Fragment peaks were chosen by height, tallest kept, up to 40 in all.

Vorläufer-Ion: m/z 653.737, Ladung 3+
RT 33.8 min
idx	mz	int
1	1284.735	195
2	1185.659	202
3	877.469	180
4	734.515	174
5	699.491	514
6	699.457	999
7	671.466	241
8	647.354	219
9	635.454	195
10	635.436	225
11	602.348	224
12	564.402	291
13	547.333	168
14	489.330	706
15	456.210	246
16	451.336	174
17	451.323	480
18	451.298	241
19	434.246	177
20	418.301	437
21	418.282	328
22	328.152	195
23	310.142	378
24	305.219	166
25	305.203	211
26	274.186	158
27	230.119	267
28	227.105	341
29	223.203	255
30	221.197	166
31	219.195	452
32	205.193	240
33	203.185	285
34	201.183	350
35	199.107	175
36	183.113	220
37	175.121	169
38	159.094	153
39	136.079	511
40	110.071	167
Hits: {"(+304.21)-LAPIPETQAVAIK(+304.21)": "confident"}
Mods: an iTRAQ 8-plex tag on the N-terminus and an iTRAQ 8-plex tag on K13; Elemental formula: C76[13C]14H155N21[15N]2O24; Protein: Podocalyxin (PODXL, A0ABI7WQR9); Residues: 419-431; Organism: Felis catus; Measured neutral mass: 1958.189 Da
Fragment ions: y1 = 451.32, y2 = 564.40, y3 = 635.44, y4 = 734.52, b1 = 418.30, b2 = 489.33, b4 = 699.46, y2-NH3 2+ = 274.19, internal-PET-H2O = 310.14, internal-PET = 328.15, internal-PETQ = 456.21

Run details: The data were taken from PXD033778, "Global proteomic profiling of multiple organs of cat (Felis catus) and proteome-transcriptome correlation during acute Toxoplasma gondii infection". The material is from Felis catus. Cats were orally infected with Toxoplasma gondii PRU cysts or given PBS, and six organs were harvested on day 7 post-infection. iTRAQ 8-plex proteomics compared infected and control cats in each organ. Conditions of this sample: time: 7 days post-infection. Proteins were digested with trypsin. Instrument for these spectra: TripleTOF 5600.